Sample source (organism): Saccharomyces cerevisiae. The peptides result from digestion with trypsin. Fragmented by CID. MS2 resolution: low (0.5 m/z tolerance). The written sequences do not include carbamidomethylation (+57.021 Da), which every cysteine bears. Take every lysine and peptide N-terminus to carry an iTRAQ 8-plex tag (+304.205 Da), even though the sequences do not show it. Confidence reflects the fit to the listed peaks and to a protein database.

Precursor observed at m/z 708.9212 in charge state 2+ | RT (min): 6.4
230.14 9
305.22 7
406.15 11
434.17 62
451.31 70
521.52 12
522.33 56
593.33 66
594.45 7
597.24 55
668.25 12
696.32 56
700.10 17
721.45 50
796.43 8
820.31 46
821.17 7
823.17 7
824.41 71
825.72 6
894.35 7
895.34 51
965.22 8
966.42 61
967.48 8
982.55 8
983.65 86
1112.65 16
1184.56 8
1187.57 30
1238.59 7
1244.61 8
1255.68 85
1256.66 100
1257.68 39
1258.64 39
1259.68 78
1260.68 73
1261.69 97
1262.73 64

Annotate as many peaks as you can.
- 406.15: a1
- 434.17: b1
- 451.31: y1
- 522.33: y2
- 593.33: y3
- 594.45: y3 M+1
- 597.24: b2
- 668.25: a3
- 696.32: b3
- 700.10: prec-H2O++
- 721.45: y4
- 796.43: a4
- 820.31: y5
- 821.17: y5 M+1
- 824.41: b4
- 895.34: b5
- 966.42: b6
- 967.48: b6 M+1
- 983.65: y6

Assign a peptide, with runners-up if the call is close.
EYVQAAK
ID confidence: 0.99